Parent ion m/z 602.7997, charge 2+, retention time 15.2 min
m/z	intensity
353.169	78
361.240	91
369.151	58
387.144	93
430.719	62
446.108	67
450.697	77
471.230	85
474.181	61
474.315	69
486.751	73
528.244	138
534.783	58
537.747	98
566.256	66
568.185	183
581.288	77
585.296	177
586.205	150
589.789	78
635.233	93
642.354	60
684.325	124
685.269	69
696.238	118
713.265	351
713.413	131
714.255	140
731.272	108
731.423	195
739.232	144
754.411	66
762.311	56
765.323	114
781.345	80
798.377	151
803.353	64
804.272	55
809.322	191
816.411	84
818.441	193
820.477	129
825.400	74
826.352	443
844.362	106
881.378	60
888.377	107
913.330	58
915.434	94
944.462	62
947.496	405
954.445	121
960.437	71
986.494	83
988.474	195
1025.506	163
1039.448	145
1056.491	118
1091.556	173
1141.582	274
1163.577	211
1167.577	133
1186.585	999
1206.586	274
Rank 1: QEESEQIKTL 0.99
Chemical formula: C50H85N13O21; Monoisotopic mass: 1203.5983 Da; Explained intensity: 33%; Protein: Keratin, type II cytoskeletal 7 (KRT7, P08729); Residues: 89-98; Organism: Homo sapiens; Observed mass: 1203.585 Da; Residues the ladder does not order: Q1-E2, E5-Q6, K8-L10
Peak assignments:
361.240 y(3)
369.151 b(3)-H2O
387.144 b(3)
474.181 b(4)
474.315 y(4)
528.244 b(9)-H2O 2+
586.205 b(5)-NH3
713.265 b(6)-H2O
713.413 y(6)-H2O
714.255 b(6)-NH3
731.272 b(6)
731.423 y(6)
818.441 y(7)
826.352 b(7)-H2O
844.362 b(7)
947.496 y(8)
954.445 b(8)-H2O
1056.491 b(9)-NH3

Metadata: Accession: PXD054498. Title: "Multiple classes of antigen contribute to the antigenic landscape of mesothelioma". Species sampled: Homo sapiens. The sample: material: pleural effusion cells; clinical group: epithelioid malignant pleural mesothelioma; extract: HLA class I peptides (W6/32 immunoprecipitation). The experiment did not involve protease digestion of the sample. Instrument of acquisition: Bruker Daltonics timsTOF series.